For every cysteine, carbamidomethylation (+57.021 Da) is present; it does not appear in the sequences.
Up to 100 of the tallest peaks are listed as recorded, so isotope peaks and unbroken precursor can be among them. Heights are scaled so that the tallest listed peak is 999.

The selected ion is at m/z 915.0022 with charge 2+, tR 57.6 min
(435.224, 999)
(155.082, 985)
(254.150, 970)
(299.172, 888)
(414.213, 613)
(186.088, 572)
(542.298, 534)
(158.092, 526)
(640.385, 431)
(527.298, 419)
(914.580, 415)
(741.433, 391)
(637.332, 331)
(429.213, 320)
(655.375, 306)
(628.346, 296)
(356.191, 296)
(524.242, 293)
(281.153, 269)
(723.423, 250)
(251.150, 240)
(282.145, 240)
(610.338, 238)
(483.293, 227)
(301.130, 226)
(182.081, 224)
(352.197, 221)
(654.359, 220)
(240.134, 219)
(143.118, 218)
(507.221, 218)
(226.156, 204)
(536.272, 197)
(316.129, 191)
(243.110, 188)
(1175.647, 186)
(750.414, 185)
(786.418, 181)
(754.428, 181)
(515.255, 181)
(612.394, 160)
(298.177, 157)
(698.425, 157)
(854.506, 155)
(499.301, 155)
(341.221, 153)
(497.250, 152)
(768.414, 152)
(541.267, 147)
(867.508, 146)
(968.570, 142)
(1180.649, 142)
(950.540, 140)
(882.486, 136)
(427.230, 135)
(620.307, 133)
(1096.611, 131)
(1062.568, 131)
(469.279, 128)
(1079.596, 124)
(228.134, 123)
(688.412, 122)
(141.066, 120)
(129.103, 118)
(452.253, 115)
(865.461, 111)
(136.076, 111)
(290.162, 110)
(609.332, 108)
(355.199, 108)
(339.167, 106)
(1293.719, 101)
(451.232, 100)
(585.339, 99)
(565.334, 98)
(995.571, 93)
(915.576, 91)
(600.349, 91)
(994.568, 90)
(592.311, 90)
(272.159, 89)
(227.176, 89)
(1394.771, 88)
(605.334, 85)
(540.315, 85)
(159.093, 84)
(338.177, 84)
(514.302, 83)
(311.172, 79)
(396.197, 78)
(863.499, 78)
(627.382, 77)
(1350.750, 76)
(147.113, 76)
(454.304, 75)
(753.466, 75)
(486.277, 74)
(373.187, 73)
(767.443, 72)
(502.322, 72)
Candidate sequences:
  NALQNIILYHLTPGVY (99%)
Molecular formula: C86H133N21O23
Calculated mass: 1827.9883 Da
Matched intensity: 43%
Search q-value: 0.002
Protein: Periostin (Postn, Q62009)
Observed mass: 1827.990 Da
Order not fixed by the main ion series: N1-A2, N5-I6, L8-Y9, P13-G14
Ions assigned: y4 = 435.22 | int. PGV = 254.15 | b3 = 299.17 | int. LYH = 414.21 | b2 = 186.09 | a2 = 158.09 | int. ILYH = 527.30 | b6-17 = 637.33 | int. LQN = 356.19 | b5-17 = 524.24 | y2 = 281.15 | b3-17 = 282.15 | y1 = 182.08 | int. HLT = 352.20 | b6 = 654.36 | y5 = 536.27 | y10 = 1175.65 | b7-17 = 750.41 | y7 = 786.42 | int. NII = 341.22 | b10 = 1180.65 | b4 = 427.23 | y9 = 1062.57 | int. LQNI = 469.28 | imm(Y) = 136.08 | int. TPGV = 355.20 | b12 = 1394.77 | b8-17 = 863.50 | int. NIIL = 454.30 | b7 = 767.44

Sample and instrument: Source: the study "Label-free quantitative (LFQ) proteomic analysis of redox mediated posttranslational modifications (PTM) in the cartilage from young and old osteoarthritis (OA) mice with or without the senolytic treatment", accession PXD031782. Source organism: Mus musculus. Sample details: strain: C57BL/6; material: knee joint cartilage; health: osteoarthritis (anterior cruciate ligament transection). Digested with trypsin. The mass spectrometer was Q Exactive HF.